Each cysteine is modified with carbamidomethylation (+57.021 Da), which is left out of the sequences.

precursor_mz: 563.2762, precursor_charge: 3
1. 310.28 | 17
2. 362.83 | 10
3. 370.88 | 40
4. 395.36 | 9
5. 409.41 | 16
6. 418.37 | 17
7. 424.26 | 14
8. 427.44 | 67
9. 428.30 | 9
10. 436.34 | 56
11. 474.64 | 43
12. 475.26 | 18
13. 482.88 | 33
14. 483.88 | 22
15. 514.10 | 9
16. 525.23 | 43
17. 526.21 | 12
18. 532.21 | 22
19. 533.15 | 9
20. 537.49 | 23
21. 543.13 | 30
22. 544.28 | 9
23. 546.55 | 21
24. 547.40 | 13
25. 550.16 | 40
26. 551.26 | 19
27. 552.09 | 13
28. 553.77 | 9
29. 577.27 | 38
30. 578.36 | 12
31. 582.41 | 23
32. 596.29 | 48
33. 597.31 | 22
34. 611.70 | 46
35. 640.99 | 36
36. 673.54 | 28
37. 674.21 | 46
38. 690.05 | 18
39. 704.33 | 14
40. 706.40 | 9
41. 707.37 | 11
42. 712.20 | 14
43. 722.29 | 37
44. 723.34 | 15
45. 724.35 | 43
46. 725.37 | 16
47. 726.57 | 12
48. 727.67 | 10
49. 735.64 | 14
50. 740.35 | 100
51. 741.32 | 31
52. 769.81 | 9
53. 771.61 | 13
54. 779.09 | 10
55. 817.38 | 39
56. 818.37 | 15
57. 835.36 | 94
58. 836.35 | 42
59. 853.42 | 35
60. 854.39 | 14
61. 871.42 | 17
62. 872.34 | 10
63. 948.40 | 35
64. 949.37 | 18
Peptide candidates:
1) MSMSLPGLFQATNYK (confidence 99%)
Mods: none; Molecular formula: C75H118N18O22S2; Calculated monoisotopic mass: 1686.8109 Da; Mass error: -2.5 ppm; Intensity explained: 37%; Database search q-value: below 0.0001; Neutral mass: 1686.807 Da
Annotation: 310.28 = y2+, 424.26 = y3+, 525.23 = y4+, 596.29 = y5+, 724.35 = y6+, 362.83 = y6++, 871.42 = y7+, 436.34 = y7++, 735.64 = y13++, 779.09 = y14++, 550.16 = b5+, 704.33 = b7+, 817.38 = b8+, 409.41 = b8++, 482.88 = b9++, 582.41 = b11++, 690.05 = b13++, 771.61 = b14++, 707.37 = y6-NH3+, 532.21 = b5-H2O+, 526.21 = y4+ M+1, 533.15 = b5-H2O+ M+1, 551.26 = b5+ M+1, 597.31 = y5+ M+1, 725.37 = y6+ M+1, 818.37 = b8+ M+1, 872.34 = y7+ M+1

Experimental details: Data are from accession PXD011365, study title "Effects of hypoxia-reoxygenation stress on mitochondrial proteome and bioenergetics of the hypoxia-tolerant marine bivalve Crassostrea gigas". In terms of species, the sample is from Magallana gigas. Protein digestion was performed with trypsin. The fragment scans are low resolution (about ±0.5 m/z).